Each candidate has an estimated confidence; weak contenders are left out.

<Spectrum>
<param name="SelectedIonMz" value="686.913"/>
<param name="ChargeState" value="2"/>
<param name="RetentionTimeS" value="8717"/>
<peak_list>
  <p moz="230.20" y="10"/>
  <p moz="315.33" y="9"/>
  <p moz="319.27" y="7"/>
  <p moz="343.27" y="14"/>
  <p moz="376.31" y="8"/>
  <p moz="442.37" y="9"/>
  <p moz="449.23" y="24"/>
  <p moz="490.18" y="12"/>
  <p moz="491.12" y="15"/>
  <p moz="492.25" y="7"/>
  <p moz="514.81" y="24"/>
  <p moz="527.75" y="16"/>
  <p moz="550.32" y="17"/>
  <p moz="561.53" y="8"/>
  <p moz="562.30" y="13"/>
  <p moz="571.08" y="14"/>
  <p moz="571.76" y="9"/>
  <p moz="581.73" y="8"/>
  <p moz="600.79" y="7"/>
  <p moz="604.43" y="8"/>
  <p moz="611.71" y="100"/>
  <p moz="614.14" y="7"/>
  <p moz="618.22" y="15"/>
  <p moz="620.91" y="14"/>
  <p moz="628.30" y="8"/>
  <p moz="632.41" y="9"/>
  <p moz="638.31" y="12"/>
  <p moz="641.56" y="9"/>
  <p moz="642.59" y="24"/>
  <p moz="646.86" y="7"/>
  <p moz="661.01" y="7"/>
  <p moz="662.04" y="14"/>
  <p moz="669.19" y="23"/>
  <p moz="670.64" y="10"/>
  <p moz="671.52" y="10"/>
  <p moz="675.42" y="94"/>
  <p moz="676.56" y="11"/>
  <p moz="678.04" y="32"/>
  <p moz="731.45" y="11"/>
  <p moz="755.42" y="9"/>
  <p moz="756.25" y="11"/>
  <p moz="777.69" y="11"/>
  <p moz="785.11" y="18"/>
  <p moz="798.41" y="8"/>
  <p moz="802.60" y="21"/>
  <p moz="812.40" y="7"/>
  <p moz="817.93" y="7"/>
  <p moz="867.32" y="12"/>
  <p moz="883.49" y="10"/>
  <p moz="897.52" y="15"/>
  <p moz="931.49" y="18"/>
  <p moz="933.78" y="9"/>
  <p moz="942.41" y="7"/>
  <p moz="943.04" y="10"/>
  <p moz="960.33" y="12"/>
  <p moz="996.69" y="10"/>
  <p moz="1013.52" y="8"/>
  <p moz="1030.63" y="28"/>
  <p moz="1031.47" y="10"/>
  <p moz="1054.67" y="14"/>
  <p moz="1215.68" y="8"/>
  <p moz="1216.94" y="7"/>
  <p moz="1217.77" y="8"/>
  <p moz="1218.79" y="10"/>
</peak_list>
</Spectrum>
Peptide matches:
1. [+229.1629]-LVEALGALMAR - high, 99%
Modifications: a TMT 6/10/11-plex tag on the N-terminus
Formula: C58[13C]4H110N15[15N]O16S
Theoretical neutral mass: 1371.8111 Da
Matched intensity: 27%
Bonds covered: 8 of 10
From protein: Phosphatidylinositol 3 (PAPYR_8247, A0ABQ8UB30)
Stretches of unproven order: M9-R11
Ion assignments:
a1+: 315.33
b1+: 343.27
b2+: 442.37
y4+: 490.18
y5+: 561.53
y6+: 618.22
b4+: 642.59
precursor-H2O++: 678.04
y7+: 731.45
b5+: 755.42
y8+: 802.60
b6+: 812.40
b7+: 883.49
y9+: 931.49
b8+: 996.69
y10-NH3+: 1013.52
y10+: 1030.63
y10+ isotope: 1031.47

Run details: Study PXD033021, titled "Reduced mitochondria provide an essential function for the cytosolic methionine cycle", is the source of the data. The sample was obtained from Paratrimastix pyriformis. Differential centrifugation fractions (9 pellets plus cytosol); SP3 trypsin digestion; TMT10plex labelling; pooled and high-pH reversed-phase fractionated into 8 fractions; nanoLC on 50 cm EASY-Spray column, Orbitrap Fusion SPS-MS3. Recorded for this sample: material: cells; tmt channels: differential centrifugation subcellular fractions (LOPIT). The protease used was trypsin. Instrument = Orbitrap Fusion; fragmentation = CID. Fragment masses are of low resolution, good to about 0.5 m/z.